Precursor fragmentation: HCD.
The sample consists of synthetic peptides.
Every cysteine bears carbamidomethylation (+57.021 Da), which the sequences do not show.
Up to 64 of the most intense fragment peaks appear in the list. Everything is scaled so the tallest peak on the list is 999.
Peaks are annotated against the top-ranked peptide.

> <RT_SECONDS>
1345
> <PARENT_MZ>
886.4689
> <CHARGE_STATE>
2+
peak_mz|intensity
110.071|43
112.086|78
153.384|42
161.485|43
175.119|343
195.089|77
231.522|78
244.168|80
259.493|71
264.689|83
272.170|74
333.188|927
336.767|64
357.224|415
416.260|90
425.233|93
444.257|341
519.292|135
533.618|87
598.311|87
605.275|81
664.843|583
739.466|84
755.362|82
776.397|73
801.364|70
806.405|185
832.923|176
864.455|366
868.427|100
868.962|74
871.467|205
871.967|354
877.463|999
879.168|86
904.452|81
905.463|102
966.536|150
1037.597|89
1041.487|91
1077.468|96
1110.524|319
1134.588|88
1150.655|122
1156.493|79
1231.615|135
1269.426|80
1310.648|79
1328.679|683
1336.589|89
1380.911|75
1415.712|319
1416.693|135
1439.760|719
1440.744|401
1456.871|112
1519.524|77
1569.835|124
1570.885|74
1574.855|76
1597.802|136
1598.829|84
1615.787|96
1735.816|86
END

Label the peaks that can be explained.
175.119 (y1+ +R), 333.188 (y3+ +SA), 806.405 (y8+), 905.463 (y9+ +V), 1134.588 (y11+ +TQ), 1231.615 (y12+ +P), 1328.679 (y13+ +P), 664.843 (y13++), 1415.712 (y14+ +S), 357.224 (b3+ +VTR), 444.257 (b4+ +S), 966.536 (b9+), 519.292 (b10++ +A), 1150.655 (b11+ +I), 1439.760 (b14+ +SSD), 1597.802 (b16+ +SA), 425.233 (b8-H2O++), 416.260 (a4+), 877.463 (parent-H2O++), 112.086 (imm R-NH3)

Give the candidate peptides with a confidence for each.
VTRSPPTQVAISSDSAR - 99%